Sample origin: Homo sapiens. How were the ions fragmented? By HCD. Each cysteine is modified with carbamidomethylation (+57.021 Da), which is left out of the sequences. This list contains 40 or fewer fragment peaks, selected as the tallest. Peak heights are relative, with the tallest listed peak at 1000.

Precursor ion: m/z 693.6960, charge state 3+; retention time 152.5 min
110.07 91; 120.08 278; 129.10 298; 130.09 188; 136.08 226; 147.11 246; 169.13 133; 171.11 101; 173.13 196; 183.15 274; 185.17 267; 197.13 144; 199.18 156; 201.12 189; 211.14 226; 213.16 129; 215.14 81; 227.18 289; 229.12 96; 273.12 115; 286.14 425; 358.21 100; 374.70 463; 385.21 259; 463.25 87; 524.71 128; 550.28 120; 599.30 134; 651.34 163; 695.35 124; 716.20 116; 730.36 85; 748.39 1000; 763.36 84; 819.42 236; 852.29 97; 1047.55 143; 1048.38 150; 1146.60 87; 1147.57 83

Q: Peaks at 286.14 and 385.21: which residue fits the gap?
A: It works out to 99.07, which fits valine (V) (residue mass 99.07).

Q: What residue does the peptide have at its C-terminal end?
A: The residue is lysine (K).

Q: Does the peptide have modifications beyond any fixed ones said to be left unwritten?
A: Nope.

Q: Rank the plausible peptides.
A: GDIVISNAYVDLAPTSGTSAK (99%)

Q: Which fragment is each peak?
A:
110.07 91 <unassigned>; 120.08 278 <unassigned>; 129.10 298 <y1-H2O>; 130.09 188 <y1-NH3>; 136.08 226 <immonium Y>; 147.11 246 <y1>; 169.13 133 <unassigned>; 171.11 101 <unassigned>; 173.13 196 <unassigned>; 183.15 274 <unassigned>; 185.17 267 <internal IV-CO>; 197.13 144 <unassigned>; 199.18 156 <unassigned>; 201.12 189 <y2-NH3>; 211.14 226 <unassigned>; 213.16 129 <internal IV>; 215.14 81 <unassigned>; 227.18 289 <unassigned>; 229.12 96 <internal DI>; 273.12 115 <internal SNA>; 286.14 425 <b3>; 358.21 100 <unassigned>; 374.70 463 <y8++>; 385.21 259 <b4>; 463.25 87 <y5>; 524.71 128 <unassigned>; 550.28 120 <y6>; 599.30 134 <unassigned>; 651.34 163 <y7>; 695.35 124 <unassigned>; 716.20 116 <unassigned>; 730.36 85 <y8-H2O>; 748.39 1000 <y8>; 763.36 84 <unassigned>; 819.42 236 <y9>; 852.29 97 <unassigned>; 1047.55 143 <y11>; 1048.38 150 <unassigned>; 1146.60 87 <y12>; 1147.57 83 <b11>

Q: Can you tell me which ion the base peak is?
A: The m/z 748.39 peak is y8, meaning the last 8 residues (PTSGTSAK), charge 1+.